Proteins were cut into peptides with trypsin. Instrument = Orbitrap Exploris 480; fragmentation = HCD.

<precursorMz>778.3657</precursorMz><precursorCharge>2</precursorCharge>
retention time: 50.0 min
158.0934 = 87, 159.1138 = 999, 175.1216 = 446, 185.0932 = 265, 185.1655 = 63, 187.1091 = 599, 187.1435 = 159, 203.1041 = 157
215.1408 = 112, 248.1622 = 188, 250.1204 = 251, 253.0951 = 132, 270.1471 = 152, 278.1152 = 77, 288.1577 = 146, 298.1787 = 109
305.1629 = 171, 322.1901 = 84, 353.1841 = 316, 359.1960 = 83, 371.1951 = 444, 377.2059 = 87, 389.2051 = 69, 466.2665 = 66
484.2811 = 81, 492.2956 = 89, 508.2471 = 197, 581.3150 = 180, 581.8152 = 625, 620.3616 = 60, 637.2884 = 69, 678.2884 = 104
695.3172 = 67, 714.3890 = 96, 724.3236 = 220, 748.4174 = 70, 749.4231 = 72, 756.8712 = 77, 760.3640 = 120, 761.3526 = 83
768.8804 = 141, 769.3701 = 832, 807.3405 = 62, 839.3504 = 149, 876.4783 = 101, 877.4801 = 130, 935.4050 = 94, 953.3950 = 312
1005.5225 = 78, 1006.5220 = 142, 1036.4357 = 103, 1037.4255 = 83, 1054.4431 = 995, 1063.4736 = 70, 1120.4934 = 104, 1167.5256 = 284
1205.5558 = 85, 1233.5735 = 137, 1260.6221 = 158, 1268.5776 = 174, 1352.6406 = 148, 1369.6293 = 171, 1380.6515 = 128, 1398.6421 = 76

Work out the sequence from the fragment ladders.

For the precursor at m/z 778.3657 in charge state 2+, the neutral mass is 1554.717 Da.

y-ion series, C-terminus onward, starting at 19.018 (water plus a proton):
y2 248.1622: +229.1444 = possibly K + T (order not shown)
y3 377.2059: +129.0437 = E
y4 508.2471: +131.0412 = M
y5 637.2884: +129.0413 = E
y6 724.3236: +87.0352 = S
y7 839.3504: +115.0268 = D
y8 953.3950: +114.0446 = N
y9 1054.4431: +101.0481 = T
y10 1167.5256: +113.0825 = L/I
y11 1268.5776: +101.0520 = T
y12 1369.6293: +101.0517 = T
Last y ion to whole peptide (MH+): 186.09 = possibly W, or S + V (order not shown)

In the b series, reading runs from the N-terminus and begins at a proton (1.007):
b2 187.1091: +186.1018 = possibly S + V (order not shown)
b3 288.1577: +101.0486 = T
b4 389.2051: +101.0474 = T

These steps get as far as {186.1018}TTLTNDSEME{229.1444}, leaving the gaps open. I and L are not distinguished.

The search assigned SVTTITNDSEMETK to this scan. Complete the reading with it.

The gap of 186.1018 is SV, calculated 186.100.
The gap of 229.1444 is TK, calculated 229.143.
Its calculated mass is 1554.708 Da, and the precursor gives 1554.717.

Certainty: 99%
Ions assigned: {"248.1622": "y2+ +TK", "377.2059": "y3+ +E", "508.2471": "y4+ +M", "637.2884": "y5+ +E", "724.3236": "y6+ +S", "839.3504": "y7+ +D", "953.3950": "y8+ +N", "1054.4431": "y9+ +T", "1167.5256": "y10+ +I", "1268.5776": "y11+ +T", "1369.6293": "y12+ +T", "187.1091": "b2+ +SV", "288.1577": "b3+ +T", "389.2051": "b4+ +T", "359.1960": "y3-H2O+", "1036.4357": "y9-H2O+", "1037.4255": "y9-NH3+", "270.1471": "b3-H2O+", "371.1951": "b4-H2O+", "484.2811": "b5-H2O+", "159.1138": "a2+", "185.0932": "int TT-H2O", "187.1435": "int TI-CO", "203.1041": "int TT", "215.1408": "int TI"}